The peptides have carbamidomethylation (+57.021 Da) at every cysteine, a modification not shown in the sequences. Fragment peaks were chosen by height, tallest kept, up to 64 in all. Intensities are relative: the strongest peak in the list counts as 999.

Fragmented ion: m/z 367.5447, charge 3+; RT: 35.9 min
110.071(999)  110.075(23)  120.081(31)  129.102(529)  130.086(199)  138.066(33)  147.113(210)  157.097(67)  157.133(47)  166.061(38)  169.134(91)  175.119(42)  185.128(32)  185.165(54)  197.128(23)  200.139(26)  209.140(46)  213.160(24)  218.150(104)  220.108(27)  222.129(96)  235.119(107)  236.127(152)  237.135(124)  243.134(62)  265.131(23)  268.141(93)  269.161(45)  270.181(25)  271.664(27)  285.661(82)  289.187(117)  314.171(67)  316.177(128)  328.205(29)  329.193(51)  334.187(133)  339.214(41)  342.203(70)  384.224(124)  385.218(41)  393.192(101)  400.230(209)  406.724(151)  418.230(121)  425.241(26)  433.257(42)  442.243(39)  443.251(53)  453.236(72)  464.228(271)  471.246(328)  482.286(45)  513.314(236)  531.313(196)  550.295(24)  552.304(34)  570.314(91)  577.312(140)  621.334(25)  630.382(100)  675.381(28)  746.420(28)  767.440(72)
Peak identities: 147.11 y1+, 218.15 y2+, 289.19 y3+, 418.23 y4+, 531.31 y5+, 630.38 y6+, 767.44 y7+, 384.22 y7++, 482.29 y9++, 235.12 b2+, 334.19 b3+, 471.25 b4+, 236.13 b4++, 570.31 b5+, 285.66 b5++, 342.20 b6++, 406.72 b7++, 442.24 b8++, 129.10 y1-H2O+, 130.09 y1-NH3+, 200.14 y2-H2O+, 425.24 y8-NH3++, 316.18 b3-H2O+, 453.24 b4-H2O+, 552.30 b5-H2O+, 443.25 a4+, 169.13 int PV-CO, 185.17 int VL-CO, 197.13 int PV, 209.14 int VH-CO, 213.16 int VL, 237.14 int VH, 243.13 int LE, 314.17 int LEA, 433.26 int PVHV, 675.38 int PVHVLE, 110.07 immonium H
First choice: HPVHVLEAAK
P(correct): 0.99
Alternatives: none close
PTMs: none
Formula: C50H81N15O13
Calculated monoisotopic mass: 1099.6138 Da
Mass error: -1.4 ppm
Bond coverage: 9 of 9
Measured neutral mass: 1099.612 Da
Residues the ladder does not order: none

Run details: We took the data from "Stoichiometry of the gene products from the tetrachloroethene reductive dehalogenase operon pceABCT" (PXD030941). Sample organism: Dehalobacter restrictus. Peptides were produced with trypsin as the protease. Acquired on Orbitrap Exploris 480 with HCD.